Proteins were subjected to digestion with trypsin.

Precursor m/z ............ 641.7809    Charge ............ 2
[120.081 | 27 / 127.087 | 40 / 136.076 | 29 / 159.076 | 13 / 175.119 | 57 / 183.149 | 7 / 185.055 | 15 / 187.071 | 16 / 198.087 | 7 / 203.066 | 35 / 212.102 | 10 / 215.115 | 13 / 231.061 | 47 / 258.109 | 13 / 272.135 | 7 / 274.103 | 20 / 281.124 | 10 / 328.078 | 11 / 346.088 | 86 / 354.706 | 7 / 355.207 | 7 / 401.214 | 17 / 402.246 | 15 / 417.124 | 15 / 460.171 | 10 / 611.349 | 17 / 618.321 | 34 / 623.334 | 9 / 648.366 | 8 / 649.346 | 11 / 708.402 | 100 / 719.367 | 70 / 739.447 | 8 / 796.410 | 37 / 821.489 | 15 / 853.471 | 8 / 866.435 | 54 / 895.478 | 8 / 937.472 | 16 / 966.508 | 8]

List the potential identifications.
DDDAFTSELNR, 0.99

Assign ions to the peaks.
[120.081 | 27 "immonium F" / 127.087 | 40 "unknown" / 136.076 | 29 "unknown" / 159.076 | 13 "int(DA-CO)" / 175.119 | 57 "y1" / 183.149 | 7 "unknown" / 185.055 | 15 "unknown" / 187.071 | 16 "int(DA)" / 198.087 | 7 "unknown" / 203.066 | 35 "a2" / 212.102 | 10 "unknown" / 215.115 | 13 "unknown" / 231.061 | 47 "b2" / 258.109 | 13 "unknown" / 272.135 | 7 "y2-NH3" / 274.103 | 20 "unknown" / 281.124 | 10 "unknown" / 328.078 | 11 "b3-H2O" / 346.088 | 86 "b3" / 354.706 | 7 "unknown" / 355.207 | 7 "unknown" / 401.214 | 17 "unknown" / 402.246 | 15 "y3" / 417.124 | 15 "b4" / 460.171 | 10 "unknown" / 611.349 | 17 "unknown" / 618.321 | 34 "y5" / 623.334 | 9 "unknown" / 648.366 | 8 "unknown" / 649.346 | 11 "unknown" / 708.402 | 100 "unknown" / 719.367 | 70 "y6" / 739.447 | 8 "unknown" / 796.410 | 37 "unknown" / 821.489 | 15 "unknown" / 853.471 | 8 "unknown" / 866.435 | 54 "y7" / 895.478 | 8 "unknown" / 937.472 | 16 "y8" / 966.508 | 8 "unknown"]
Likely co-fragmented peptide: SDAGELPPLPER (2+), giving b3 274.103, y3 401.214, y5 611.349, y6 708.402, y7 821.489